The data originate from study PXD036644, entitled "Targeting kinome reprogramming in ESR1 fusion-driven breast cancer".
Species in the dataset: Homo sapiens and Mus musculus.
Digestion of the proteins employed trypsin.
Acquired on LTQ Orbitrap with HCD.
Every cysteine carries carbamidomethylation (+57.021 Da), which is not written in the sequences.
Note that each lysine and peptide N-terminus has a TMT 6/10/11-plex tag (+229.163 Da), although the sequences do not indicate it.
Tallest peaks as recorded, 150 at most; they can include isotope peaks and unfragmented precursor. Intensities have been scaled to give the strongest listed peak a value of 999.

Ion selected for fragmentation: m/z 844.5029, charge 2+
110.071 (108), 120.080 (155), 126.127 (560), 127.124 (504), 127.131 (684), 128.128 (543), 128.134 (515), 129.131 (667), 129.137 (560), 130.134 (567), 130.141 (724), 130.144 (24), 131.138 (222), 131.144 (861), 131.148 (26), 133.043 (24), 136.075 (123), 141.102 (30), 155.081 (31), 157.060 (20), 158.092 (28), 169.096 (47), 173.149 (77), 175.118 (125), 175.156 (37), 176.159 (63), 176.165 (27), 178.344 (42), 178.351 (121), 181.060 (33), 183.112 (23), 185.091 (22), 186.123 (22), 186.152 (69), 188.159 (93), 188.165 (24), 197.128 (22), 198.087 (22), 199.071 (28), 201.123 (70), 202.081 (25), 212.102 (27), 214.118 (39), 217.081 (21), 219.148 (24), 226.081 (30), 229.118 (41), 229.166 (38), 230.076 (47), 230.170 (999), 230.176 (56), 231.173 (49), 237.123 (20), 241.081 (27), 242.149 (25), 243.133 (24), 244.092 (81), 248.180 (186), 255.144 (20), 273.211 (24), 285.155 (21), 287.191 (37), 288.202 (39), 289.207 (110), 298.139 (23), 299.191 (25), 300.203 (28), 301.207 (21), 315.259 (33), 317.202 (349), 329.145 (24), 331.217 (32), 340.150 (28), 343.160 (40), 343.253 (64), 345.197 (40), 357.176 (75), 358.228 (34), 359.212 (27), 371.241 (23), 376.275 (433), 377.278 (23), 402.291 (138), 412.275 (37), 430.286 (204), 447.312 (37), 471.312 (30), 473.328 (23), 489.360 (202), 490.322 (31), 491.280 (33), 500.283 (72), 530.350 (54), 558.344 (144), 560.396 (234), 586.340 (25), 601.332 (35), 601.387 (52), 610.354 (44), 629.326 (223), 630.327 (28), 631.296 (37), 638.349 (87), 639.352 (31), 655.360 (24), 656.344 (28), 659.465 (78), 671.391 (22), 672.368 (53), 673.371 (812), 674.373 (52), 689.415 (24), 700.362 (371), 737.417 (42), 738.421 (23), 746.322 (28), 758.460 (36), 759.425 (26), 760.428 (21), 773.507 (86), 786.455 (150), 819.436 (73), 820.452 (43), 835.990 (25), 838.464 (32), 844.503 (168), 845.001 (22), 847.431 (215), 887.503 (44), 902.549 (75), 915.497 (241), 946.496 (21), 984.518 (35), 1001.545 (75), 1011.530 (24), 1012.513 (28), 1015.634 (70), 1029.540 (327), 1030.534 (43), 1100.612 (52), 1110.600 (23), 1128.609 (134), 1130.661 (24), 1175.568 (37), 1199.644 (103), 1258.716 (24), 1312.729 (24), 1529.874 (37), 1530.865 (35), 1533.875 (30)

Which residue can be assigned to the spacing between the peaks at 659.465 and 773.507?
Peak-to-peak difference 114.042; matches asparagine (N), residue mass 114.043.

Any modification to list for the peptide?
No reportable modification.

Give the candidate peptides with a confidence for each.
SIQDIENVALK
Match confidence: very strong
Next best: n/a

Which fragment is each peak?
tag reporter at 126.13; tag reporter at 127.12; tag reporter at 127.13; tag reporter at 128.13; tag reporter at 128.13; tag reporter at 129.13; tag reporter at 129.14; tag reporter at 130.13; tag reporter at 130.14; tag reporter at 130.14; tag reporter at 131.14; tag reporter at 131.14; tag reporter at 131.15; int. NV-CO at 186.12; int. DI-CO at 201.12; int. NV at 214.12; int. DI at 229.12; intact tag at 230.17; intact tag 13C at 231.17; int. IQ at 242.15; int. IE at 243.13; int. QD at 244.09; int. NVA at 285.16; a1 at 289.21; b1 at 317.20; int. ENV at 343.16; int. IQD at 357.18; y1 at 376.28; y1 13C at 377.28; a2 at 402.29; b2-H2O at 412.28; b2 at 430.29; y2 at 489.36; a3 at 530.35; b3 at 558.34; y3 at 560.40; b4-H2O at 655.36; b4-NH3 at 656.34; y4 at 659.47; b4 at 673.37; b4 13C at 674.37; a5 at 758.46; y5 at 773.51; b5 at 786.46; precursor-NH3^2 at 835.99; precursor^2 at 844.50; precursor^2 13C at 845.00; a6 at 887.50; y6 at 902.55; b6 at 915.50; a7 at 1001.55; b7-H2O at 1011.53; b7-NH3 at 1012.51; y7 at 1015.63; b7 at 1029.54; b7 13C at 1030.53; a8 at 1100.61; b8-H2O at 1110.60; b8 at 1128.61; y8 at 1130.66; b9 at 1199.64; y9 at 1258.72; b10 at 1312.73

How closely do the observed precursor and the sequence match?
The error is -0.6 ppm relative to the theoretical m/z of 844.5034.

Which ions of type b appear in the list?
b1, b2, b3, b4, b5, b6, b7, b8, b9 and b10.